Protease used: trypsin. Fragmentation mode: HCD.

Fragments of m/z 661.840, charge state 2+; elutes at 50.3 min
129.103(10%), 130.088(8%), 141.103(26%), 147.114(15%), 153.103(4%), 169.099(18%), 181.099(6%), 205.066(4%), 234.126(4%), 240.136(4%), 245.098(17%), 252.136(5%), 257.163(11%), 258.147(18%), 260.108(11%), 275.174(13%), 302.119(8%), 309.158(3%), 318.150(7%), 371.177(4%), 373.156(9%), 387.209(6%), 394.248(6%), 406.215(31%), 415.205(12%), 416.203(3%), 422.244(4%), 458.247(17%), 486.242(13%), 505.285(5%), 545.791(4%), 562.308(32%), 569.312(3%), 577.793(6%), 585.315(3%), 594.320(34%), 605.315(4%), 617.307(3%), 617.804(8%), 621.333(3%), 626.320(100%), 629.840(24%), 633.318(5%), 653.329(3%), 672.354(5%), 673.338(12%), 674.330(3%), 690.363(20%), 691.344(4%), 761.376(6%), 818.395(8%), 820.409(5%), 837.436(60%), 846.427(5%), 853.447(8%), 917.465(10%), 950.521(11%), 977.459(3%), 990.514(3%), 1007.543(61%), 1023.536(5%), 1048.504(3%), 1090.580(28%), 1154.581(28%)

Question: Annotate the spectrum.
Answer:
| m/z | ion |
|---|---|
| 129.103 | y1-H2O |
| 130.088 | y1-NH3 |
| 141.103 | a2 |
| 147.114 | y1 |
| 169.099 | b2 |
| 205.066 | int M[Oxidation]G |
| 245.098 | int PM[Oxidation] |
| 252.136 | b3-CH4SO |
| 257.163 | y2-H2O |
| 258.147 | y2-NH3 |
| 260.108 | int MQ |
| 275.174 | y2 |
| 302.119 | int PM[Oxidation]G |
| 309.158 | b4-CH4SO |
| 318.150 | int M[Oxidation]GL |
| 373.156 | b4 |
| 406.215 | y3 |
| 415.205 | int PM[Oxidation]GL |
| 416.203 | int QGVM |
| 422.244 | b5-CH4SO |
| 458.247 | a5 |
| 486.242 | b5 |
| 505.285 | y4 |
| 545.791 | y10-CH4SO++ |
| 562.308 | y5 |
| 569.312 | b6-CH4SO |
| 577.793 | y10++ |
| 594.320 | y11-CH4SO++ |
| 605.315 | a6 |
| 617.804 | y11-NH3++ |
| 626.320 | y11++ |
| 629.840 | prec-CH4SO++ |
| 633.318 | b6 |
| 653.329 | prec-NH3++ |
| 673.338 | y6-NH3 |
| 690.363 | y6 |
| 761.376 | b7 |
| 818.395 | b8 |
| 820.409 | y7-NH3 |
| 837.436 | y7 |
| 917.465 | b9 |
| 950.521 | y8 |
| 990.514 | y9-NH3 |
| 1007.543 | y9 |
| 1048.504 | b10 |
| 1090.580 | y10-CH4SO |
| 1154.581 | y10 |

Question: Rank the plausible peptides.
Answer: APM[Oxidation]GLFQGVMQK
Estimated confidence: 99%

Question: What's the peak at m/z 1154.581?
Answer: You are looking at y10 at m/z 1154.581, which corresponds to the last 10 residues (MGLFQGVMQK), charge 1+.